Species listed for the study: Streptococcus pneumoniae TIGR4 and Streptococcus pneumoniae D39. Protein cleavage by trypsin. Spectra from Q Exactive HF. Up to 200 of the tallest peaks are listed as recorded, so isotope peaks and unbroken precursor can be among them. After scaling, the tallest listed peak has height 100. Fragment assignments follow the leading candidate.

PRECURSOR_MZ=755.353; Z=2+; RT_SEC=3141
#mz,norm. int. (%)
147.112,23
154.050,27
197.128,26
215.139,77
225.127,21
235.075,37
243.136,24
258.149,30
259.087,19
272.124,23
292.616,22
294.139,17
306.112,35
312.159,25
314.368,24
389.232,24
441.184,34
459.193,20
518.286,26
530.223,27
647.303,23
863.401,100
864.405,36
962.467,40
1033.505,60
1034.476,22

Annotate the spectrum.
{"147.112": "y1 +K", "389.232": "y3 +LE", "518.286": "y4 +E", "863.401": "y7 +SEE", "962.467": "y8 +V", "1033.505": "y9 +A", "243.136": "b2 +EI", "647.303": "b6", "258.149": "y2-H2O", "225.127": "b2-H2O", "312.159": "b3-H2O", "459.193": "b4-H2O", "530.223": "b5-H2O", "215.139": "a2", "235.075": "SM(+15.99) internal", "306.112": "SM(+15.99)A internal", "864.405": "y7 13C"}

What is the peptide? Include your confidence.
{"EISM(+15.99)AVSEEELEK": 0.99}

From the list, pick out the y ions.
y1, y3, y4, y7, y8 and y9.

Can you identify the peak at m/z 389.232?
The ion y3 gives the peak at m/z 389.232; it corresponds to the last 3 residues (LEK), charge 1+.